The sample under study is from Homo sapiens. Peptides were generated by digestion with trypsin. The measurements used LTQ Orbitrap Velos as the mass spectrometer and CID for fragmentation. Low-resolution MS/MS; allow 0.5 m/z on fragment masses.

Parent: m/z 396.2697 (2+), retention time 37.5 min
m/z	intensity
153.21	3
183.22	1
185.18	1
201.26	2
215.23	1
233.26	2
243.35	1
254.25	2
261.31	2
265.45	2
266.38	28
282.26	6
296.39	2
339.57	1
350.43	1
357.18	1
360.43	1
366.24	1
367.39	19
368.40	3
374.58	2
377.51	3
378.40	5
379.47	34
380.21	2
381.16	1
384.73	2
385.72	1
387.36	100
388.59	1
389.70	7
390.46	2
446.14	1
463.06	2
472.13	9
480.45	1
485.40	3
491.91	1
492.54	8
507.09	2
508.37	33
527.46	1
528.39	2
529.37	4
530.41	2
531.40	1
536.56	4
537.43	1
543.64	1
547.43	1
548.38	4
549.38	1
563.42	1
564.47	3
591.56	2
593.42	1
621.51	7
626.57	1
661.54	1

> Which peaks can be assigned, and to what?
153.21 y1 | 266.38 y2 | 282.26 b3-H2O | 296.39 y5 2+ | 379.47 y3 | 387.36 prec-H2O 2+ | 492.54 y4 | 508.37 b5-H2O | 621.51 b6-H2O

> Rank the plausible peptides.
EAVLLLK[Label:13C(6)], near certain

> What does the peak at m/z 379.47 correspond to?
Ion y3 is the peak at m/z 379.47: the last 3 residues (LLK), charge 1+.

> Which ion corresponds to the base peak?
m/z 387.36 corresponds to prec-H2O 2+, i.e. the whole peptide after loss of water.

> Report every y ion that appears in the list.
y1, y2, y3, y4 and y5.